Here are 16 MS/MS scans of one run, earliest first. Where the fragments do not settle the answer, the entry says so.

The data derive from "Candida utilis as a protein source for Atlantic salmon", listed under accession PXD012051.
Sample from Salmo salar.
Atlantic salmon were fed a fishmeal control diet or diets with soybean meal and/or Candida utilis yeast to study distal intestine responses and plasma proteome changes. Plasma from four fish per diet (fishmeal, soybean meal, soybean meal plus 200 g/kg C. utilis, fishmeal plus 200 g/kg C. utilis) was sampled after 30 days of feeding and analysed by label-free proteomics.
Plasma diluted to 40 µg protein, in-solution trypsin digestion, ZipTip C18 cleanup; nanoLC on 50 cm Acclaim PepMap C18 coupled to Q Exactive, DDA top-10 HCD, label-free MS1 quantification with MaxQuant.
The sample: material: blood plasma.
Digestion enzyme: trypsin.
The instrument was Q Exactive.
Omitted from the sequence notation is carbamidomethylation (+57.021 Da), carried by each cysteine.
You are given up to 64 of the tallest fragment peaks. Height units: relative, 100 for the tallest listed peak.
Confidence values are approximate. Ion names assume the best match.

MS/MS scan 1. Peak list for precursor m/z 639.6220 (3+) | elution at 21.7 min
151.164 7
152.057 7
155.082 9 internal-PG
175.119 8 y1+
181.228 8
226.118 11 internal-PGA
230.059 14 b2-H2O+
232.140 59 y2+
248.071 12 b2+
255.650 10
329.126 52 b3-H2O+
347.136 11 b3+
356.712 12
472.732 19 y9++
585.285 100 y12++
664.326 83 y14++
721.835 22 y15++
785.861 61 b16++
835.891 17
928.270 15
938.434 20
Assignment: CSVQDGTPGAP(ox)GTP(ox)GRDGR
Assignment confidence: 65%

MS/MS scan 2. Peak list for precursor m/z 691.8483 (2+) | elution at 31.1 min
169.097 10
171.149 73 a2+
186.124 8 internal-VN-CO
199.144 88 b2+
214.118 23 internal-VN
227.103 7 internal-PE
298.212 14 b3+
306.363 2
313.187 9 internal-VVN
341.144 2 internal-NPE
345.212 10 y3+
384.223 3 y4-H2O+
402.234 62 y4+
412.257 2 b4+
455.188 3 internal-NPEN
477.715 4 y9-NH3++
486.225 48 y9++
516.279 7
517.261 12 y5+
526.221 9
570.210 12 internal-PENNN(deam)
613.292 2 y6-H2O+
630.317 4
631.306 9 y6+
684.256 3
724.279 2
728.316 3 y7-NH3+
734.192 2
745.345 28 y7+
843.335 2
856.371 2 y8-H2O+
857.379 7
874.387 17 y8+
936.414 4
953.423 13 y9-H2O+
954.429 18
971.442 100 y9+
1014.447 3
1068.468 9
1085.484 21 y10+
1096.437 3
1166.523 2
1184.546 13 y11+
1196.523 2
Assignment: VVVNPENNN(deam)GPTK
Assignment confidence: 90%
Other possibilities: VVVNPEN(deam)NNGPTK (prob. 5%)
The fragments leave the site open.

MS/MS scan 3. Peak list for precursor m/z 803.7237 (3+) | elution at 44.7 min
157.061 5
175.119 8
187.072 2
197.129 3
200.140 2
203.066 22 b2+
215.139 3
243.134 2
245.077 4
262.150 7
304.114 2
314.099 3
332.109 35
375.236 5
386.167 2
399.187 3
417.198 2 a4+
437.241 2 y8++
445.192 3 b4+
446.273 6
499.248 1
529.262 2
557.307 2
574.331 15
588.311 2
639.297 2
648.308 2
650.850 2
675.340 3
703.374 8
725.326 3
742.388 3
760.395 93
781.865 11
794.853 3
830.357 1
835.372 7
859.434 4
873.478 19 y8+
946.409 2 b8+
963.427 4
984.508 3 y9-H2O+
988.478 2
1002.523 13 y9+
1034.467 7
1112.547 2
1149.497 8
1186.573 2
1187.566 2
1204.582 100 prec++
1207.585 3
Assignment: DSLECEIVSAKSSEMNVLVP(ox)GK selected as M+1
Assignment confidence: 25%
Other possibilities: DSLECEIVSAKSSEM(ox)NVLVPGK selected as M+1 (prob. 20%)
The fragments leave the site open.

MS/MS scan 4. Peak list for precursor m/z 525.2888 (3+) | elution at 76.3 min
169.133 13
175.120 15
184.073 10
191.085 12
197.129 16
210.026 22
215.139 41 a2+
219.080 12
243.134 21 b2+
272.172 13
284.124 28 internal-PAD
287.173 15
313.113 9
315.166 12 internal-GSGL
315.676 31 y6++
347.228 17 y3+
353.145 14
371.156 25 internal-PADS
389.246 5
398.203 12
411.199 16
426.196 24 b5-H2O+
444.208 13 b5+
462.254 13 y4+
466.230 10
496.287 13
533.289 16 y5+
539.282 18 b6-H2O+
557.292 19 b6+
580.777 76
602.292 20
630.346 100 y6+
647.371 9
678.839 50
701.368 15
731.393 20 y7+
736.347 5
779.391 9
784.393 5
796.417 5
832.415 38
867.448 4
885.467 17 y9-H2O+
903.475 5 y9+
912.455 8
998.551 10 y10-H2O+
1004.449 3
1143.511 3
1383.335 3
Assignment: IEGSGLLATTPADSIK selected as M+1
Assignment confidence: 99%

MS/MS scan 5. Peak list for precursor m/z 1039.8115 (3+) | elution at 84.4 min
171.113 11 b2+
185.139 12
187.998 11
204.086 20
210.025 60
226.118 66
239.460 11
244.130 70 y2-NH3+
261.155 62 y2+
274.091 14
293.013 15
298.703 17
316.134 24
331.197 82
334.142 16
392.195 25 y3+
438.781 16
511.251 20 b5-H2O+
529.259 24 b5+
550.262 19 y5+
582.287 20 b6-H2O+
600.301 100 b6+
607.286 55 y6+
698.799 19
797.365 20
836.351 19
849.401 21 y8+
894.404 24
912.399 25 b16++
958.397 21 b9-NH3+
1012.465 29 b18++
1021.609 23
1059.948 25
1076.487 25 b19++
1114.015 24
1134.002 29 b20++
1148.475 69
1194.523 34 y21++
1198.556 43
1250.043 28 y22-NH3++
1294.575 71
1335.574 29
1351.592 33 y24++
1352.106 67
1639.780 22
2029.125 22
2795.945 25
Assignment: LGDKDAQCSGLQ(deam)DRYDSLQDELGSAMNK selected as M+2
Assignment confidence: 50%
Other possibilities: LGDKDAQ(deam)CSGLQDRYDSLQDELGSAMNK selected as M+2 (prob. 40%)

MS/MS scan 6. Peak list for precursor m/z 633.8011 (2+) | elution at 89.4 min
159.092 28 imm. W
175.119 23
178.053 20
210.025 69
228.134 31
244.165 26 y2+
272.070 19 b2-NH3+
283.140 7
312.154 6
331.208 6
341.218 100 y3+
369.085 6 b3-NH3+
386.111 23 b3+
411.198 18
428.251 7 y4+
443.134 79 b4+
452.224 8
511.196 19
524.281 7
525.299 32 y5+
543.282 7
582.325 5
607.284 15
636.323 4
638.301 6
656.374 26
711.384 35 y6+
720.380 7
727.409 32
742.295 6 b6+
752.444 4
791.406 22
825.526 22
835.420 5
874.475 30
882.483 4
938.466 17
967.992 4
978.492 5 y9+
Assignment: CQN(-nh3)GIWPSPPK
Assignment confidence: 45%
Other possibilities: CQ(-nh3)NGIWPSPPK (prob. 30%)
The fragments leave the site open.

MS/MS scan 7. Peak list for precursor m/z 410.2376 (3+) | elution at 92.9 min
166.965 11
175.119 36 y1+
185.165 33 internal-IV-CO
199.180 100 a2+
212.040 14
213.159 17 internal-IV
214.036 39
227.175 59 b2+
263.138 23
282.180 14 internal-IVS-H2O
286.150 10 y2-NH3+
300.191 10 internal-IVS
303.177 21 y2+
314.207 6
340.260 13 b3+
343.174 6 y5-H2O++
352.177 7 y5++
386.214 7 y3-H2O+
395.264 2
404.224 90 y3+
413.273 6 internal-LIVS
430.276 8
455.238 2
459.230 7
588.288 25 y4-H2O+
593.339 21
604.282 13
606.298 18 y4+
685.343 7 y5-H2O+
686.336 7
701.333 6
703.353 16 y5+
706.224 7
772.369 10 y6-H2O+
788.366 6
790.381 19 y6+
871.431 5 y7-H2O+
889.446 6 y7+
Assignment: LLIVSPW(ox)TQR
Assignment confidence: 75%

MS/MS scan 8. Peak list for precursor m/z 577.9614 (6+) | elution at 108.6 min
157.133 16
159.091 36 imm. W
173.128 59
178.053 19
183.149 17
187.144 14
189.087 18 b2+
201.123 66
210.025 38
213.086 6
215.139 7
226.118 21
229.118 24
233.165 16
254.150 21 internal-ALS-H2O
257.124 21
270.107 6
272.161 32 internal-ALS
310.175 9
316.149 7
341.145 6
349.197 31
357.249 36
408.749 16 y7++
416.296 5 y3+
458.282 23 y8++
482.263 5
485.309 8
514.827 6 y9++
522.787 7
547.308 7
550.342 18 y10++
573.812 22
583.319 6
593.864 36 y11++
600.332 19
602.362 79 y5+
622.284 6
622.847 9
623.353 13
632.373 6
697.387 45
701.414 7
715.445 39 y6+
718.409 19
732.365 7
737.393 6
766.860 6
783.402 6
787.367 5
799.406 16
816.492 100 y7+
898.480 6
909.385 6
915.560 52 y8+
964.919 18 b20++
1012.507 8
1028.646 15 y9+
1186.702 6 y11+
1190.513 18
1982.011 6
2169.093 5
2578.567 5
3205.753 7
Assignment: TSTGGTHWGGNDDKGVEATGYALSALVTLGELKR selected as M+1
Assignment confidence: 90%

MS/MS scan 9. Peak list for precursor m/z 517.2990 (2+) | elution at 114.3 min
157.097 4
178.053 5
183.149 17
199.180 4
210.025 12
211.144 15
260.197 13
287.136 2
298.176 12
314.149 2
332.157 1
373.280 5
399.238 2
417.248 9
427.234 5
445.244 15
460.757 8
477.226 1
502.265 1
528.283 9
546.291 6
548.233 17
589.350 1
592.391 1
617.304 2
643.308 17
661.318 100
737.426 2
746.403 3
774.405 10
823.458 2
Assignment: no reliable match

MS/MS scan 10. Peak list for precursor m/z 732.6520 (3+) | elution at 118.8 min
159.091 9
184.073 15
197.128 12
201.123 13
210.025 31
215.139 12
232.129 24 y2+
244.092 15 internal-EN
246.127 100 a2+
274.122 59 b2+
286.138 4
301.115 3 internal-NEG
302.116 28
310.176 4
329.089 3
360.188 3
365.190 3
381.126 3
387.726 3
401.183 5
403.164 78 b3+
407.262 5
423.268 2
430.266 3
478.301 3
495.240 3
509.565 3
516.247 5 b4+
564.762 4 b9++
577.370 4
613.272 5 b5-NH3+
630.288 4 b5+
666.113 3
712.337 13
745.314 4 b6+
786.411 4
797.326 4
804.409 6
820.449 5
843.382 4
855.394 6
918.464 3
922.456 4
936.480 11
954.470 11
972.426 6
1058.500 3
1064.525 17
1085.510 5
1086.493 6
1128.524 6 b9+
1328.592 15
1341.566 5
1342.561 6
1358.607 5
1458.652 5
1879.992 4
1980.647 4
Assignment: CLEINDFVHVM(ox)ENEGCVN selected as M+1
Assignment confidence: 75%

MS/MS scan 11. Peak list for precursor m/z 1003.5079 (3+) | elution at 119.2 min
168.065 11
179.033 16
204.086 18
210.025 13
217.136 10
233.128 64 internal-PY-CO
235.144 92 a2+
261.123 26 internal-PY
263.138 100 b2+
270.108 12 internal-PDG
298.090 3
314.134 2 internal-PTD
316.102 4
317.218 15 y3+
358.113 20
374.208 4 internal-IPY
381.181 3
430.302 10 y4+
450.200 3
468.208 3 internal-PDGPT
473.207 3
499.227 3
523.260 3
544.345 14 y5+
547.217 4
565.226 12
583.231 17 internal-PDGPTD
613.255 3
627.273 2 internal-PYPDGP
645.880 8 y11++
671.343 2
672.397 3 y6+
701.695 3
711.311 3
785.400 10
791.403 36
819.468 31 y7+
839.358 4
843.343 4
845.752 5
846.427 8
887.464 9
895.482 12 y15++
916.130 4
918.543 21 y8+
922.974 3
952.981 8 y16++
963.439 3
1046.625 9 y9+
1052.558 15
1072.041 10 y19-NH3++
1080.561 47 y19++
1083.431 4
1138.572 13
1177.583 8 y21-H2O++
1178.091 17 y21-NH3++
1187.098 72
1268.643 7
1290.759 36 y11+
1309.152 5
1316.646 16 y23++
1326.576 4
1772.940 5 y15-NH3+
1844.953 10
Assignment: YVIPYPDGPTDQQNEPFKVFQNLGLK selected as M+1
Assignment confidence: 75%

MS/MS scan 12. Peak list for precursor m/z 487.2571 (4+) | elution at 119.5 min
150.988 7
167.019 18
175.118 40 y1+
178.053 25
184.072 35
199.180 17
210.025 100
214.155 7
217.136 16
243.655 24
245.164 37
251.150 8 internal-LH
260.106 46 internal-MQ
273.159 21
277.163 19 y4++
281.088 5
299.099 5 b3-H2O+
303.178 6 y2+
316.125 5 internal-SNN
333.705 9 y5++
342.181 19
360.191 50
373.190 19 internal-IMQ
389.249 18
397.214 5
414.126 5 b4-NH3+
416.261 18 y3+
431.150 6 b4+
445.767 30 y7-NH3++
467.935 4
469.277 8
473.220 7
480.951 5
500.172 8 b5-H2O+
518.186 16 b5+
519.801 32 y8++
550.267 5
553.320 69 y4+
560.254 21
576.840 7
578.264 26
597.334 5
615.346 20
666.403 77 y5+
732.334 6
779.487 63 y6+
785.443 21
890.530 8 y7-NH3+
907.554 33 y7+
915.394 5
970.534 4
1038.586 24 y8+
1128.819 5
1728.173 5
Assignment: DSNNSYLIMQILHLQR selected as M+1
Assignment confidence: 99%

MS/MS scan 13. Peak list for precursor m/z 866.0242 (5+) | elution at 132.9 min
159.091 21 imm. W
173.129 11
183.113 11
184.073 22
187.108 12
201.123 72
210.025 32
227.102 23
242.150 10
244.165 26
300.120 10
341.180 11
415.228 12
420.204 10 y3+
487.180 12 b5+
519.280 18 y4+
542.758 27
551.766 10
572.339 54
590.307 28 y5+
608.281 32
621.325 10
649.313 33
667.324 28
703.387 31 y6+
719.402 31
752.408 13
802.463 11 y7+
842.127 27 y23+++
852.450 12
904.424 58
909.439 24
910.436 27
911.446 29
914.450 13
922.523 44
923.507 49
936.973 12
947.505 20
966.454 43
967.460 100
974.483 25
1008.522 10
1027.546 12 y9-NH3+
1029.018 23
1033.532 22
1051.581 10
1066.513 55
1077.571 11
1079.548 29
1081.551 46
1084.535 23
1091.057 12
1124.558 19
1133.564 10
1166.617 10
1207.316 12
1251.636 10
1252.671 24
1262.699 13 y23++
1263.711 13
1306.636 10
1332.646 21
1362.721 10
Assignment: DQGADPDTDQEVNTAGWGSLNNLGSRPDKLQELVIAVMNR selected as M+2
Assignment confidence: 50%
Other possibilities: DQGADPDTDQEVN(deam)TAGWGSLNNLGSRPDKLQELVIAVMNR selected as M+1 (prob. 5%)
The 1 Da shift has two readings: isotope or deamidation.

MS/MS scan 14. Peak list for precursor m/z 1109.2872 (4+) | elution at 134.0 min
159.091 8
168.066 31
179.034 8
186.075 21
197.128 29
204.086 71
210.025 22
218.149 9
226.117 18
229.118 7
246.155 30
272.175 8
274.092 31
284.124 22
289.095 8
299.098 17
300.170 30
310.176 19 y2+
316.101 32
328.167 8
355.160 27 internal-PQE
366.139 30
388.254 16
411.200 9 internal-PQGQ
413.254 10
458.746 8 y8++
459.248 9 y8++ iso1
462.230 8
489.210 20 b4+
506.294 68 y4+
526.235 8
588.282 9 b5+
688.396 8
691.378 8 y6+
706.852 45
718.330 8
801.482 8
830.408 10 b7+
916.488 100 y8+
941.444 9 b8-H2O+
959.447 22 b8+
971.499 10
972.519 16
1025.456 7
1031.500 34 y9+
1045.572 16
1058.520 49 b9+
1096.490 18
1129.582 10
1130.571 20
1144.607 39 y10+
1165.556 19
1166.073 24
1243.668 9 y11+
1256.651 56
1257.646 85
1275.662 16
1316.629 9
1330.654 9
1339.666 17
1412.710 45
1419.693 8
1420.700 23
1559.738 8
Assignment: VTCQVELEVPQECSFVLHTADCALSEVSVIDPQGQPVYK selected as M+2
Assignment confidence: 90%

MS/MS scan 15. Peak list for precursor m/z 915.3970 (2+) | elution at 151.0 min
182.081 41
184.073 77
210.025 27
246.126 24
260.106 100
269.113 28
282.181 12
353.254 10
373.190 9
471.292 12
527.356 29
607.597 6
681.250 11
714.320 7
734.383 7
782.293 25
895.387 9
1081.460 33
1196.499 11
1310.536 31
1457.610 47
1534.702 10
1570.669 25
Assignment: no reliable match

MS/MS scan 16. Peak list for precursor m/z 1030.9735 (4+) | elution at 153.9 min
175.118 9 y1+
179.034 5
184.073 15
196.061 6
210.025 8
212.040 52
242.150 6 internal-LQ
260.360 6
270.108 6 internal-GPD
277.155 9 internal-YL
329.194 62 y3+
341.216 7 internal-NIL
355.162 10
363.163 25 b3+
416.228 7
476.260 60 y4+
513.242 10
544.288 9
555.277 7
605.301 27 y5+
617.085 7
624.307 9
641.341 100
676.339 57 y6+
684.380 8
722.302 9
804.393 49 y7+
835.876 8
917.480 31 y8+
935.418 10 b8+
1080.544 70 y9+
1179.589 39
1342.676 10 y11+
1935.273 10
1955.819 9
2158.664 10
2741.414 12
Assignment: YQALMDVNILEGPDFFDEDYTGN(deam)QYVYLQAEFPGR selected as M+2
Assignment confidence: 40%
Other possibilities: YQALMDVNILEGPDFFDEDYTGNQYVYLQAEFPGR selected as M+3 (prob. 25%); YQALMDVNILEGPDFFDEDYTGNQ(deam)YVYLQAEFPGR selected as M+2 (prob. 10%); YQALMDVN(deam)ILEGPDFFDEDYTGNQYVYLQAEFPGR selected as M+2 (prob. 10%)
The 1 Da shift has two readings: isotope or deamidation.